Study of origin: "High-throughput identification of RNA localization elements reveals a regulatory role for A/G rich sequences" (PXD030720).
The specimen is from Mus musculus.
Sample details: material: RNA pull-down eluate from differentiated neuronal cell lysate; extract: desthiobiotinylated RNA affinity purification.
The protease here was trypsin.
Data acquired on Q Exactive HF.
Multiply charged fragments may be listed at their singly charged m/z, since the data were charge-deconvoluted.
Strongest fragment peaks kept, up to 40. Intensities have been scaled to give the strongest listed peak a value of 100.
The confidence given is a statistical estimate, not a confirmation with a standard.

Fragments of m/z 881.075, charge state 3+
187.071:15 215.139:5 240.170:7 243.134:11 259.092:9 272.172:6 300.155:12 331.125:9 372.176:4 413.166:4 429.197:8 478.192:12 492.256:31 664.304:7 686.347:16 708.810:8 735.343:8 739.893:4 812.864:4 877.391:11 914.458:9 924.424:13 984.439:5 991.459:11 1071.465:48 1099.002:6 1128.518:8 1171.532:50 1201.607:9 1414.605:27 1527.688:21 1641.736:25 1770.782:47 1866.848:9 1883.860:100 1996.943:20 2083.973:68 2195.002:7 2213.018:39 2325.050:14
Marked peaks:
272.172 → y2
492.256 → y4
664.304 → y6
735.343 → y7
991.459 → y10
1128.518 → y11
1414.605 → y14
1527.688 → y15
1641.736 → y16
1770.782 → y17
1883.860 → y18
1996.943 → y19
2083.973 → y20
2213.018 → y21
1171.532 → y22++
187.071 → b2
300.155 → b3
429.197 → b4
812.864 → y16-NH3++
1866.848 → y18-NH3
2195.002 → y21-H2O
2325.050 → y22-NH3
215.139 → int(EI-CO)
243.134 → int(EI)
259.092 → int(EE)
372.176 → int(EIE)
Leading candidate: GEIEESIIENLGNDHNAAAGDGYPR
Match probability: 99%
Also possible: none
Mods: none
Backbone bonds with an ion: 16 of 24
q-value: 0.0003
From protein: Dickkopf-related protein 1 (Dkk1, O54908)
Species: Mus musculus
Stretches of unproven order: G1-E2, G12-D14, N16-A18, G20-D21, G22-Y23, P24-R25